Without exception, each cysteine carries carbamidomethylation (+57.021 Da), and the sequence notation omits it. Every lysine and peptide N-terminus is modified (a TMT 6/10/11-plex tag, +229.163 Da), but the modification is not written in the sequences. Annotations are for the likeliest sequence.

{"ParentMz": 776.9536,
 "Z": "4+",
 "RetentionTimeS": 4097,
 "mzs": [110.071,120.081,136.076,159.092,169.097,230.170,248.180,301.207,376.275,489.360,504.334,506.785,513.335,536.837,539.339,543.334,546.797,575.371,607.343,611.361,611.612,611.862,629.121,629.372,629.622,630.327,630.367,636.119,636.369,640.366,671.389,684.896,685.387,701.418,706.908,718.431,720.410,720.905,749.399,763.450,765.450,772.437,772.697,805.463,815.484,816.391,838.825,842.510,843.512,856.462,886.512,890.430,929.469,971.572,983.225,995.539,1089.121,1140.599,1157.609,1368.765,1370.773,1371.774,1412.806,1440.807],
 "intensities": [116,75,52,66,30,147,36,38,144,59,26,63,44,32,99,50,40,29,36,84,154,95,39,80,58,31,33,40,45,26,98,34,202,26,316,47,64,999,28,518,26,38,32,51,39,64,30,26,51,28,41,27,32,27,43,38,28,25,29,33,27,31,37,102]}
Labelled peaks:
cleaved tag 230.17
y1+ 376.28
b5++ 539.34
Imm-Y 136.08
y7++ 536.84
precursor-NH3++++ 772.70
y10++ 701.42
y11++ 765.45
Peptide: VKLYDIEQQQITDALENIRK (strong, 90%)
Modifications: only the fixed ones
Error: +0.1 ppm
Matched intensity: 11%
Bonds covered: 5 of 19
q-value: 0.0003
Protein: Lambda-crystallin homolog (Cryl1, Q99KP3)
Species: Mus musculus
Observed mass: 3103.785 Da

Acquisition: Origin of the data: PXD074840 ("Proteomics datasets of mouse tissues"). The sample material stems from Mus musculus. Tissue-resolved proteome and N-glycoproteome atlas of adult male and female C57BL/6N mice across many tissues. Each tissue was analysed as a TMT 11-plex set of five males and five females plus a pooled reference. Experimental condition: strain: C57BL/6N; sex: male and female mixed in TMT set. Digestion was done with trypsin. Measured on Orbitrap Exploris 240 (HCD).